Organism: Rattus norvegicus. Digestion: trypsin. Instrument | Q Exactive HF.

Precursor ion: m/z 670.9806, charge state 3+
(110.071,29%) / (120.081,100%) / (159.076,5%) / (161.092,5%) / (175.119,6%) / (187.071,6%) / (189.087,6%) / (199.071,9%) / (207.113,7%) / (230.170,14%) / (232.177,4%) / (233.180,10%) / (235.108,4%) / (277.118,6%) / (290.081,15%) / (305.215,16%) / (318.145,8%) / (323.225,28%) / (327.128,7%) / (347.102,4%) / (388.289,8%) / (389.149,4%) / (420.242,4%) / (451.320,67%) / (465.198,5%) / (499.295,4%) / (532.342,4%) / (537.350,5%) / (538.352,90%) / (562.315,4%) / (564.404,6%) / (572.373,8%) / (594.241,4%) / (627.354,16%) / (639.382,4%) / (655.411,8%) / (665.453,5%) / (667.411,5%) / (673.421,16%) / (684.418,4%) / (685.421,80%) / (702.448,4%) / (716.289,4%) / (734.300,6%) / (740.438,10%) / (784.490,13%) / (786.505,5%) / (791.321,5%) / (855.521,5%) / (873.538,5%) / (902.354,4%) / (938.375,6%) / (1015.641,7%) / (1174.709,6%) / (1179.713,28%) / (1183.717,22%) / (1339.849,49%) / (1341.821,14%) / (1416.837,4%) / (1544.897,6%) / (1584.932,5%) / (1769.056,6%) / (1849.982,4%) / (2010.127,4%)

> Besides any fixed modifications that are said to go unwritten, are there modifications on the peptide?
Modified: yes (carbamidomethylation on C10 and a TMTpro tag on K15).

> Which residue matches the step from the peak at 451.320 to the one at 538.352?
Gap: 87.032 | Match: serine (S) | Residue mass: 87.032

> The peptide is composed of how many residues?
Length: 15 residues.

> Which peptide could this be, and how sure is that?
1. TSFEEGTGEC[Carbamidomethyl]EVFSK[TMTpro] (secure, 99%)

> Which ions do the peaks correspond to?
120.081: imm F; 159.076: internal GT; 161.092: a2; 187.071: internal EG; 189.087: b2; 207.113: internal SF-CO; 235.108: internal SF; 277.118: internal FE; 290.081: internal EC[Carbamidomethyl]; 305.215: cleaved tag; 318.145: b3-H2O; 347.102: internal GEC[Carbamidomethyl]; 389.149: internal C[Carbamidomethyl]EV; 451.320: y1; 465.198: b4; 538.352: y2; 594.241: b5; 667.411: y3-H2O; 685.421: y3; 734.300: b7-H2O; 784.490: y4; 791.321: b8-H2O; 938.375: b9

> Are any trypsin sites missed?
The peptide contains none.

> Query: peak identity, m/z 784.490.
m/z 784.490 = y4; the last 4 residues (VFSK), charge 1+.

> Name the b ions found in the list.
b2, b4, b5 and b9.